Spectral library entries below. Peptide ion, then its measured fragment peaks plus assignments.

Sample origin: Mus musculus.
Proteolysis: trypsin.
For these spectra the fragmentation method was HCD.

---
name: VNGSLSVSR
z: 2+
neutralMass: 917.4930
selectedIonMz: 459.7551
ions:
  - {mz: 110.072, intensity: 9}
  - {mz: 112.051, intensity: 35}
  - {mz: 112.088, intensity: 3, assignment: "imm(R-NH3)"}
  - {mz: 116.071, intensity: 4}
  - {mz: 117.103, intensity: 4}
  - {mz: 120.081, intensity: 17}
  - {mz: 127.087, intensity: 14}
  - {mz: 129.103, intensity: 30}
  - {mz: 130.087, intensity: 8}
  - {mz: 136.062, intensity: 63}
  - {mz: 136.076, intensity: 12}
  - {mz: 143.118, intensity: 4}
  - {mz: 146.093, intensity: 3}
  - {mz: 147.113, intensity: 12}
  - {mz: 152.057, intensity: 10}
  - {mz: 155.082, intensity: 10}
  - {mz: 158.093, intensity: 5, assignment: "y1-NH3"}
  - {mz: 167.056, intensity: 4}
  - {mz: 169.097, intensity: 24}
  - {mz: 171.113, intensity: 3}
  - {mz: 172.072, intensity: 3, assignment: "int. NG"}
  - {mz: 173.129, intensity: 10, assignment: "int. SL-CO"}
  - {mz: 174.055, intensity: 4}
  - {mz: 175.119, intensity: 41, assignment: "y1"}
  - {mz: 186.124, intensity: 3, assignment: "a2"}
  - {mz: 197.093, intensity: 14, assignment: "b2-NH3"}
  - {mz: 201.124, intensity: 4, assignment: "int. SL"}
  - {mz: 211.539, intensity: 9}
  - {mz: 211.544, intensity: 52}
  - {mz: 214.101, intensity: 10}
  - {mz: 214.119, intensity: 24, assignment: "b2"}
  - {mz: 223.108, intensity: 10}
  - {mz: 225.044, intensity: 5}
  - {mz: 239.095, intensity: 10}
  - {mz: 240.135, intensity: 4}
  - {mz: 245.125, intensity: 4, assignment: "y2-NH3"}
  - {mz: 262.151, intensity: 5, assignment: "y2"}
  - {mz: 271.141, intensity: 4, assignment: "b3"}
  - {mz: 274.188, intensity: 11}
  - {mz: 276.156, intensity: 4}
  - {mz: 296.125, intensity: 4}
  - {mz: 303.979, intensity: 15}
  - {mz: 313.151, intensity: 11}
  - {mz: 314.135, intensity: 4}
  - {mz: 323.135, intensity: 10}
  - {mz: 337.150, intensity: 4}
  - {mz: 344.194, intensity: 3, assignment: "y3-NH3"}
  - {mz: 361.220, intensity: 11, assignment: "y3"}
  - {mz: 363.188, intensity: 4}
  - {mz: 374.668, intensity: 20}
  - {mz: 383.697, intensity: 3}
  - {mz: 411.211, intensity: 4}
  - {mz: 441.247, intensity: 8}
  - {mz: 442.214, intensity: 4}
  - {mz: 442.231, intensity: 5}
  - {mz: 448.252, intensity: 50, assignment: "y4"}
  - {mz: 561.337, intensity: 44, assignment: "y5"}
  - {mz: 648.368, intensity: 15, assignment: "y6"}
  - {mz: 651.278, intensity: 10}
  - {mz: 690.346, intensity: 10}
  - {mz: 705.390, intensity: 100, assignment: "y7"}
  - {mz: 784.396, intensity: 11}
  - {mz: 802.408, intensity: 13, assignment: "y8-NH3"}
  - {mz: 819.433, intensity: 52, assignment: "y8"}
Probability: 99%

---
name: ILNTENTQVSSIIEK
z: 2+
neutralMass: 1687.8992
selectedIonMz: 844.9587
ions:
  - {mz: 107.086, intensity: 22}
  - {mz: 111.044, intensity: 16}
  - {mz: 112.051, intensity: 6}
  - {mz: 119.086, intensity: 55}
  - {mz: 129.055, intensity: 47}
  - {mz: 129.103, intensity: 55, assignment: "y1-H2O"}
  - {mz: 130.087, intensity: 6, assignment: "y1-NH3"}
  - {mz: 135.081, intensity: 100}
  - {mz: 136.062, intensity: 48}
  - {mz: 147.065, intensity: 26}
  - {mz: 147.113, intensity: 17, assignment: "y1"}
  - {mz: 156.150, intensity: 6}
  - {mz: 165.076, intensity: 60}
  - {mz: 171.077, intensity: 5}
  - {mz: 174.160, intensity: 17}
  - {mz: 175.119, intensity: 11}
  - {mz: 188.103, intensity: 11, assignment: "int. NT-CO"}
  - {mz: 198.088, intensity: 7, assignment: "int. NT-H2O"}
  - {mz: 199.181, intensity: 71, assignment: "a2"}
  - {mz: 201.087, intensity: 7}
  - {mz: 201.123, intensity: 7, assignment: "int. SI"}
  - {mz: 216.098, intensity: 33, assignment: "int. NT"}
  - {mz: 227.175, intensity: 54, assignment: "b2"}
  - {mz: 228.135, intensity: 12, assignment: "int. LN"}
  - {mz: 243.134, intensity: 4, assignment: "int. IE"}
  - {mz: 258.145, intensity: 15, assignment: "y2-H2O"}
  - {mz: 276.156, intensity: 17, assignment: "y2"}
  - {mz: 299.148, intensity: 5}
  - {mz: 303.974, intensity: 43}
  - {mz: 312.050, intensity: 6}
  - {mz: 329.182, intensity: 5, assignment: "int. LNT"}
  - {mz: 330.060, intensity: 6}
  - {mz: 341.219, intensity: 21, assignment: "b3"}
  - {mz: 345.141, intensity: 6, assignment: "int. NTE"}
  - {mz: 370.071, intensity: 14}
  - {mz: 389.240, intensity: 31, assignment: "y3"}
  - {mz: 398.095, intensity: 5}
  - {mz: 438.098, intensity: 13}
  - {mz: 442.267, intensity: 6, assignment: "b4"}
  - {mz: 458.225, intensity: 5, assignment: "int. LNTE"}
  - {mz: 467.009, intensity: 6}
  - {mz: 502.325, intensity: 5, assignment: "y4"}
  - {mz: 516.128, intensity: 5}
  - {mz: 536.320, intensity: 5}
  - {mz: 553.299, intensity: 5, assignment: "b5-H2O"}
  - {mz: 572.270, intensity: 4}
  - {mz: 589.356, intensity: 14, assignment: "y5"}
  - {mz: 621.249, intensity: 5}
  - {mz: 643.095, intensity: 5}
  - {mz: 676.388, intensity: 51, assignment: "y6"}
  - {mz: 704.121, intensity: 12}
  - {mz: 714.362, intensity: 5}
  - {mz: 722.869, intensity: 11, assignment: "y13-H2O++"}
  - {mz: 760.666, intensity: 12}
  - {mz: 773.404, intensity: 4}
  - {mz: 775.455, intensity: 42, assignment: "y7"}
  - {mz: 779.406, intensity: 6, assignment: "y14-H2O++"}
  - {mz: 903.514, intensity: 18, assignment: "y8"}
  - {mz: 1004.562, intensity: 37, assignment: "y9"}
  - {mz: 1118.604, intensity: 40, assignment: "y10"}
  - {mz: 1247.647, intensity: 30, assignment: "y11"}
  - {mz: 1348.691, intensity: 19, assignment: "y12"}
  - {mz: 1445.715, intensity: 5, assignment: "y13-NH3"}
  - {mz: 1462.739, intensity: 20, assignment: "y13"}
Probability: 99%

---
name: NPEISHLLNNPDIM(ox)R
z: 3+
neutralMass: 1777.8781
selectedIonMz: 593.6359
ions:
  - {mz: 110.072, intensity: 16, assignment: "imm(H)"}
  - {mz: 112.051, intensity: 9}
  - {mz: 120.081, intensity: 17}
  - {mz: 129.103, intensity: 8}
  - {mz: 136.062, intensity: 18}
  - {mz: 152.057, intensity: 12}
  - {mz: 167.056, intensity: 4}
  - {mz: 175.119, intensity: 23, assignment: "y1"}
  - {mz: 184.108, intensity: 4, assignment: "a2"}
  - {mz: 185.092, intensity: 4}
  - {mz: 185.165, intensity: 20}
  - {mz: 195.077, intensity: 13, assignment: "b2-NH3"}
  - {mz: 199.181, intensity: 9}
  - {mz: 201.124, intensity: 7}
  - {mz: 209.403, intensity: 85}
  - {mz: 212.103, intensity: 13, assignment: "b2"}
  - {mz: 213.087, intensity: 4}
  - {mz: 213.160, intensity: 23}
  - {mz: 225.098, intensity: 4}
  - {mz: 227.103, intensity: 9}
  - {mz: 227.176, intensity: 4}
  - {mz: 239.095, intensity: 19}
  - {mz: 251.150, intensity: 4}
  - {mz: 285.010, intensity: 27}
  - {mz: 292.164, intensity: 11, assignment: "y5-CH4SO++"}
  - {mz: 299.062, intensity: 22}
  - {mz: 303.974, intensity: 22}
  - {mz: 324.163, intensity: 31, assignment: "y5++"}
  - {mz: 326.244, intensity: 4}
  - {mz: 338.183, intensity: 5, assignment: "int. ISH"}
  - {mz: 341.146, intensity: 4, assignment: "b3"}
  - {mz: 355.070, intensity: 100}
  - {mz: 364.158, intensity: 10}
  - {mz: 371.241, intensity: 8, assignment: "y3-CH4SO"}
  - {mz: 373.081, intensity: 4}
  - {mz: 400.474, intensity: 4}
  - {mz: 418.996, intensity: 8}
  - {mz: 435.239, intensity: 16, assignment: "y3"}
  - {mz: 550.266, intensity: 12, assignment: "y4"}
  - {mz: 564.279, intensity: 8, assignment: "int. PEISH"}
  - {mz: 583.321, intensity: 34, assignment: "y5-CH4SO"}
  - {mz: 584.793, intensity: 6}
  - {mz: 619.306, intensity: 10}
  - {mz: 639.332, intensity: 4}
  - {mz: 647.319, intensity: 46, assignment: "y5"}
  - {mz: 678.321, intensity: 4, assignment: "b6"}
  - {mz: 697.364, intensity: 9, assignment: "y6-CH4SO"}
  - {mz: 715.340, intensity: 4}
  - {mz: 748.349, intensity: 22}
  - {mz: 761.363, intensity: 10, assignment: "y6"}
  - {mz: 791.407, intensity: 8, assignment: "b7"}
  - {mz: 811.407, intensity: 16, assignment: "y7-CH4SO"}
  - {mz: 861.433, intensity: 20}
  - {mz: 875.404, intensity: 17, assignment: "y7"}
  - {mz: 878.400, intensity: 4}
  - {mz: 904.487, intensity: 8, assignment: "b8"}
  - {mz: 908.448, intensity: 4}
  - {mz: 924.489, intensity: 12, assignment: "y8-CH4SO"}
  - {mz: 942.470, intensity: 4}
  - {mz: 970.605, intensity: 4}
  - {mz: 974.516, intensity: 28}
  - {mz: 988.486, intensity: 10, assignment: "y8"}
  - {mz: 999.457, intensity: 4}
  - {mz: 1018.532, intensity: 4, assignment: "b9"}
Probability: 99%

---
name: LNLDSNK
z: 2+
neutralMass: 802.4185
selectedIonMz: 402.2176
ions:
  - {mz: 102.056, intensity: 10}
  - {mz: 110.072, intensity: 9}
  - {mz: 112.051, intensity: 9}
  - {mz: 112.087, intensity: 5}
  - {mz: 120.081, intensity: 100}
  - {mz: 129.103, intensity: 66, assignment: "y1-H2O"}
  - {mz: 130.087, intensity: 15, assignment: "y1-NH3"}
  - {mz: 131.118, intensity: 48}
  - {mz: 136.062, intensity: 56}
  - {mz: 136.076, intensity: 21}
  - {mz: 142.123, intensity: 5}
  - {mz: 147.113, intensity: 23, assignment: "y1"}
  - {mz: 152.057, intensity: 24}
  - {mz: 157.134, intensity: 13}
  - {mz: 158.093, intensity: 10}
  - {mz: 175.119, intensity: 73}
  - {mz: 183.113, intensity: 39}
  - {mz: 185.165, intensity: 12}
  - {mz: 187.144, intensity: 21}
  - {mz: 197.129, intensity: 5}
  - {mz: 200.140, intensity: 24, assignment: "a2"}
  - {mz: 211.108, intensity: 27, assignment: "b2-NH3"}
  - {mz: 215.139, intensity: 14}
  - {mz: 226.119, intensity: 13}
  - {mz: 228.134, intensity: 66, assignment: "b2"}
  - {mz: 229.118, intensity: 5}
  - {mz: 231.098, intensity: 25}
  - {mz: 244.130, intensity: 10, assignment: "y2-NH3"}
  - {mz: 249.124, intensity: 26}
  - {mz: 261.156, intensity: 13, assignment: "y2"}
  - {mz: 262.152, intensity: 9}
  - {mz: 274.122, intensity: 12}
  - {mz: 277.119, intensity: 5}
  - {mz: 288.203, intensity: 83}
  - {mz: 296.198, intensity: 11}
  - {mz: 303.972, intensity: 22}
  - {mz: 303.983, intensity: 18}
  - {mz: 348.188, intensity: 45, assignment: "y3"}
  - {mz: 376.183, intensity: 8}
  - {mz: 400.231, intensity: 17}
  - {mz: 420.786, intensity: 17}
  - {mz: 439.230, intensity: 9}
  - {mz: 445.205, intensity: 5, assignment: "y4-H2O"}
  - {mz: 463.215, intensity: 42, assignment: "y4"}
  - {mz: 477.231, intensity: 17}
  - {mz: 512.247, intensity: 10}
  - {mz: 514.262, intensity: 14}
  - {mz: 526.227, intensity: 10}
  - {mz: 528.242, intensity: 28}
  - {mz: 529.274, intensity: 14}
  - {mz: 531.289, intensity: 60}
  - {mz: 546.239, intensity: 13}
  - {mz: 576.299, intensity: 82, assignment: "y5"}
  - {mz: 590.316, intensity: 31}
  - {mz: 592.288, intensity: 18}
  - {mz: 639.273, intensity: 5}
  - {mz: 657.284, intensity: 10}
  - {mz: 673.315, intensity: 60, assignment: "y6-NH3"}
  - {mz: 674.292, intensity: 5}
  - {mz: 689.349, intensity: 12}
  - {mz: 690.342, intensity: 79, assignment: "y6"}
  - {mz: 691.319, intensity: 81}
  - {mz: 691.361, intensity: 19}
  - {mz: 758.446, intensity: 8}
Probability: 99%

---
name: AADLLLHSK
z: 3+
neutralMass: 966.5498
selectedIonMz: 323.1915
ions:
  - {mz: 110.072, intensity: 28, assignment: "imm(H)"}
  - {mz: 115.087, intensity: 55, assignment: "a2"}
  - {mz: 120.081, intensity: 13}
  - {mz: 129.103, intensity: 14, assignment: "y1-H2O"}
  - {mz: 136.062, intensity: 6}
  - {mz: 136.076, intensity: 5}
  - {mz: 141.066, intensity: 14}
  - {mz: 143.082, intensity: 20, assignment: "b2"}
  - {mz: 143.118, intensity: 21}
  - {mz: 147.113, intensity: 10, assignment: "y1"}
  - {mz: 159.077, intensity: 5}
  - {mz: 173.081, intensity: 4}
  - {mz: 175.119, intensity: 14}
  - {mz: 183.113, intensity: 7}
  - {mz: 186.124, intensity: 5}
  - {mz: 187.072, intensity: 10}
  - {mz: 191.000, intensity: 11}
  - {mz: 199.181, intensity: 15}
  - {mz: 201.124, intensity: 100}
  - {mz: 205.001, intensity: 5}
  - {mz: 207.016, intensity: 32}
  - {mz: 210.951, intensity: 5}
  - {mz: 211.110, intensity: 7}
  - {mz: 211.116, intensity: 72}
  - {mz: 211.122, intensity: 10}
  - {mz: 211.127, intensity: 16}
  - {mz: 211.131, intensity: 16}
  - {mz: 211.135, intensity: 6}
  - {mz: 222.899, intensity: 12}
  - {mz: 225.098, intensity: 15}
  - {mz: 227.175, intensity: 5}
  - {mz: 229.016, intensity: 6}
  - {mz: 229.118, intensity: 27}
  - {mz: 232.141, intensity: 4}
  - {mz: 233.064, intensity: 13}
  - {mz: 234.145, intensity: 18, assignment: "y2"}
  - {mz: 240.909, intensity: 16}
  - {mz: 247.027, intensity: 4}
  - {mz: 247.063, intensity: 5}
  - {mz: 251.150, intensity: 21}
  - {mz: 258.109, intensity: 6, assignment: "b3"}
  - {mz: 263.073, intensity: 11}
  - {mz: 265.069, intensity: 4}
  - {mz: 293.084, intensity: 17}
  - {mz: 294.884, intensity: 27}
  - {mz: 299.189, intensity: 4, assignment: "y5++"}
  - {mz: 299.887, intensity: 6}
  - {mz: 303.981, intensity: 17}
  - {mz: 338.182, intensity: 4, assignment: "int. LHS"}
  - {mz: 340.821, intensity: 63}
  - {mz: 353.194, intensity: 5, assignment: "y3-H2O"}
  - {mz: 355.731, intensity: 4, assignment: "y6++"}
  - {mz: 358.831, intensity: 7}
  - {mz: 364.234, intensity: 14, assignment: "int. LLH"}
  - {mz: 371.203, intensity: 33, assignment: "y3"}
  - {mz: 398.397, intensity: 5}
  - {mz: 416.261, intensity: 12}
  - {mz: 466.277, intensity: 7, assignment: "y4-H2O"}
  - {mz: 474.312, intensity: 12}
  - {mz: 484.288, intensity: 37, assignment: "y4"}
  - {mz: 531.289, intensity: 18}
  - {mz: 597.372, intensity: 51}
  - {mz: 710.456, intensity: 14, assignment: "y6"}
  - {mz: 825.482, intensity: 4, assignment: "y7"}
Probability: 99%

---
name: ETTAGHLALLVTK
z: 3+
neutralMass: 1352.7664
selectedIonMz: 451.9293
ions:
  - {mz: 102.056, intensity: 28, assignment: "a1"}
  - {mz: 107.951, intensity: 14}
  - {mz: 110.072, intensity: 55, assignment: "imm(H)"}
  - {mz: 112.076, intensity: 19}
  - {mz: 115.087, intensity: 13}
  - {mz: 120.081, intensity: 25}
  - {mz: 125.961, intensity: 23}
  - {mz: 129.103, intensity: 52, assignment: "y1-H2O"}
  - {mz: 130.087, intensity: 33, assignment: "y1-NH3"}
  - {mz: 133.065, intensity: 27}
  - {mz: 136.062, intensity: 26}
  - {mz: 136.076, intensity: 12}
  - {mz: 140.071, intensity: 88}
  - {mz: 145.098, intensity: 22}
  - {mz: 147.113, intensity: 54, assignment: "y1"}
  - {mz: 152.057, intensity: 11}
  - {mz: 157.134, intensity: 12}
  - {mz: 158.082, intensity: 14}
  - {mz: 167.082, intensity: 17}
  - {mz: 167.093, intensity: 18, assignment: "int. GH-CO"}
  - {mz: 173.129, intensity: 12, assignment: "int. VT-CO"}
  - {mz: 175.119, intensity: 11}
  - {mz: 178.061, intensity: 13}
  - {mz: 185.092, intensity: 64}
  - {mz: 195.077, intensity: 32}
  - {mz: 195.088, intensity: 49, assignment: "int. GH"}
  - {mz: 201.124, intensity: 13, assignment: "int. VT"}
  - {mz: 203.103, intensity: 23, assignment: "a2"}
  - {mz: 209.245, intensity: 13}
  - {mz: 209.252, intensity: 81}
  - {mz: 213.087, intensity: 28, assignment: "b2-H2O"}
  - {mz: 230.151, intensity: 23, assignment: "y2-H2O"}
  - {mz: 248.013, intensity: 17}
  - {mz: 248.161, intensity: 100, assignment: "y2"}
  - {mz: 251.151, intensity: 14, assignment: "int. HL"}
  - {mz: 266.024, intensity: 11}
  - {mz: 266.125, intensity: 31, assignment: "int. AGH"}
  - {mz: 268.130, intensity: 14}
  - {mz: 274.029, intensity: 15}
  - {mz: 296.125, intensity: 17}
  - {mz: 298.213, intensity: 20, assignment: "int. LAL"}
  - {mz: 303.977, intensity: 28}
  - {mz: 308.172, intensity: 16, assignment: "int. GHL"}
  - {mz: 347.229, intensity: 30, assignment: "y3"}
  - {mz: 379.209, intensity: 13, assignment: "int. AGHL"}
  - {mz: 396.908, intensity: 17}
  - {mz: 447.793, intensity: 40, assignment: "y8++"}
  - {mz: 458.784, intensity: 14}
  - {mz: 460.313, intensity: 33, assignment: "y4"}
  - {mz: 476.303, intensity: 47, assignment: "y9++"}
  - {mz: 492.294, intensity: 13}
  - {mz: 511.822, intensity: 76, assignment: "y10++"}
  - {mz: 562.346, intensity: 48, assignment: "y11++"}
  - {mz: 573.398, intensity: 32, assignment: "y5"}
  - {mz: 605.378, intensity: 15}
  - {mz: 644.435, intensity: 72, assignment: "y6"}
  - {mz: 661.330, intensity: 16}
  - {mz: 664.379, intensity: 11}
  - {mz: 676.415, intensity: 14}
  - {mz: 692.336, intensity: 14, assignment: "b7-H2O"}
  - {mz: 757.520, intensity: 62, assignment: "y7"}
  - {mz: 763.375, intensity: 15, assignment: "b8-H2O"}
  - {mz: 777.463, intensity: 14}
  - {mz: 876.529, intensity: 14}
Probability: 99%